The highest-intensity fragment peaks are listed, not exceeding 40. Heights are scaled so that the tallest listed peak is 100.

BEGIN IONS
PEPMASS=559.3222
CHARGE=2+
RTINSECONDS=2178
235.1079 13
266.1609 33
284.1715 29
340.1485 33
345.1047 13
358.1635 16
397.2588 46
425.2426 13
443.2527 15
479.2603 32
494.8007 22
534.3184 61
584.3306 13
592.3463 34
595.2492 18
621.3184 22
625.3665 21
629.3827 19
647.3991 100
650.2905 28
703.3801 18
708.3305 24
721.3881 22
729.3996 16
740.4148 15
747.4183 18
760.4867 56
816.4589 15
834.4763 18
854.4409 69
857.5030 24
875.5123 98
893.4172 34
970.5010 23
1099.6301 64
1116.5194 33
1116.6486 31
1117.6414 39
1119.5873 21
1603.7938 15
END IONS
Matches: {"ELDIIHLHK": "confident, 99%"}
Modifications: none; Chemical formula: C51H84N14O14; Monoisotopic mass: 1116.6291 Da; Precursor error: +0.6 ppm; Backbone bonds with an ion: 7 of 8; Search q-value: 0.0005; Precursor neutral mass: 1116.630 Da
Annotated peaks:
266.1609 y2-H2O+
284.1715 y2+
340.1485 b3-H2O+
358.1635 b3+
397.2588 y3+
479.2603 internal DIIH
494.8007 y8++
534.3184 y4+
584.3306 b5+
647.3991 y5+
703.3801 b6-H2O+
721.3881 b6+
760.4867 y6+
816.4589 b7-H2O+
834.4763 b7+
857.5030 y7-H2O+
875.5123 y7+
1117.6414 precursor+

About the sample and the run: Species sampled: Adineta vaga. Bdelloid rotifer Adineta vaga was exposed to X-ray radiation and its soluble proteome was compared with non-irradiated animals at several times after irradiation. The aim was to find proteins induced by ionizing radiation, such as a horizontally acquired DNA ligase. Experimental condition: material: whole animal soluble protein extract. Proteins were proteolysed with trypsin. Data were collected on timsTOF Pro.